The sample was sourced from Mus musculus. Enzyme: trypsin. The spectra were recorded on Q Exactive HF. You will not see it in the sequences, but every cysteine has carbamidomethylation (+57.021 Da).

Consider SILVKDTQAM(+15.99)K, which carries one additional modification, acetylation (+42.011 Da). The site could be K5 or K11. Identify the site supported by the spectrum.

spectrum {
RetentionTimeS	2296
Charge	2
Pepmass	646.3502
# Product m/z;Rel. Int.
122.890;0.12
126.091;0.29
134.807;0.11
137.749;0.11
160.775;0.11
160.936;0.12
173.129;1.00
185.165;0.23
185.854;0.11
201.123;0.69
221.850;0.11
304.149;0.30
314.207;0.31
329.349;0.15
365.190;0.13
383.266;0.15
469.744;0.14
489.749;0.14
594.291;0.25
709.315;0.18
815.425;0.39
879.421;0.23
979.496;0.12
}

The answer is K5, corresponding to SILVK(+42.01)DTQAM(+15.99)K. The site that agrees with y5 at 594.291 and y6 at 709.315 is K5 and not K11.

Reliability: near certain
Fragment annotation: 126.091: Imm-K(ac)-NH3, 173.129: a2, 201.123: b2, 314.207: b3, 383.266: LVK(+42.01) internal, 489.749: y8(2+), 594.291: y5, 709.315: y6, 815.425: y7-CH4SO, 879.421: y7